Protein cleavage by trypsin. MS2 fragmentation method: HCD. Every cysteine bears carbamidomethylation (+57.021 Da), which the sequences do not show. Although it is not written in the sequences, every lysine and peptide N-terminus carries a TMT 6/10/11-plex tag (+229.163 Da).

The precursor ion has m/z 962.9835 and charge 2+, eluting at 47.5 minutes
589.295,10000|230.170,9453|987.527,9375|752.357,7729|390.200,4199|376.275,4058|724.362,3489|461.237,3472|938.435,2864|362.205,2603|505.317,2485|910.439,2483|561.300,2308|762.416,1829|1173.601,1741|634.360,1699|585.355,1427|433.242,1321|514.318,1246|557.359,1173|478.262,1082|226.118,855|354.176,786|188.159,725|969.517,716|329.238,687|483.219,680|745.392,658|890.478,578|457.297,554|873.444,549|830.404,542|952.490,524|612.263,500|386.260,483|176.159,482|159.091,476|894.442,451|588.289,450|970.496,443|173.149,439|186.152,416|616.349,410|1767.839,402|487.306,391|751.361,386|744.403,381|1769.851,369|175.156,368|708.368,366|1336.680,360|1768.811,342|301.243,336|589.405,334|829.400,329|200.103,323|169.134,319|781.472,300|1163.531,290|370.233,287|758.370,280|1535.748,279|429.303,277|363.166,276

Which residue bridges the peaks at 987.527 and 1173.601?
The interval measures 186.074 and matches tryptophan (W), residue mass 186.079.

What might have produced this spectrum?
CAQYWPQQEEK
ID confidence: 99%
Close rivals: none close

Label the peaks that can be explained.
376.275 is y1; 505.317 is y2; 634.360 is y3; 762.416 is y4; 890.478 is y5; 987.527 is y6; 1173.601 is y7; 1336.680 is y8; 390.200 is b1; 461.237 is b2; 589.295 is b3; 752.357 is b4; 938.435 is b5; 487.306 is y2-H2O; 616.349 is y3-H2O; 744.403 is y4-H2O; 745.392 is y4-NH3; 873.444 is y5-NH3; 969.517 is y6-H2O; 970.496 is y6-NH3; 362.205 is a1; 433.242 is a2; 561.300 is a3; 724.362 is a4; 910.439 is a5; 200.103 is internal AQ; 226.118 is internal PQ; 354.176 is internal PQQ; 363.166 is internal AQY; 483.219 is internal PQQE; 612.263 is internal PQQEE; 159.091 is imm(W); 230.170 is cleaved tag

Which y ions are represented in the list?
y1, y2, y3, y4, y5, y6, y7 and y8.

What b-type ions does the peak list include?
b1, b2, b3, b4 and b5.

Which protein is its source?
Tyrosine-protein phosphatase non-receptor type 1 (Ptpn1, P35821, Mus musculus), residues 121 to 131.